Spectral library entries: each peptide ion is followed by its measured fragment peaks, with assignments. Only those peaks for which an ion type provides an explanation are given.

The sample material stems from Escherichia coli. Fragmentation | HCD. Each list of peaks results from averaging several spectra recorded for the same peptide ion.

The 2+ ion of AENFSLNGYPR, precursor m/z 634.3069
102.055 <21> = imm. E / 112.087 <5> = imm. R-17 / 120.081 <52> = imm. F / 136.076 <26> = imm. Y / 158.093 <5> = y1-17 / 173.092 <65> = a2 / 173.128 <6> = internal-SL-28 / 175.119 <37> = y1 / 183.113 <4> = internal-SL-18 / 200.140 <7> = internal-LN-28 /
201.087 <63> = b2 / 201.123 <7> = internal-SL / 226.082 <8> = internal-EN-18 / 228.134 <7> = internal-LN / 234.124 <38> = internal-NF-28 / 244.093 <10> = internal-EN / 255.146 <22> = y2-17 / 262.119 <16> = internal-NF / 272.172 <53> = y2 / 315.130 <37> = b3 /
434.204 <7> = a4 / 435.236 <7> = y3 / 462.198 <5> = b4 / 492.257 <30> = y4 / 589.273 <6> = y5-17 / 606.300 <53> = y5 / 719.384 <46> = y6 / 789.392 <6> = y7-17 / 806.416 <100> = y7 / 953.484 <34> = y8 /
1050.502 <9> = y9-17 / 1067.526 <33> = y9
Assignment confidence: confident, 99%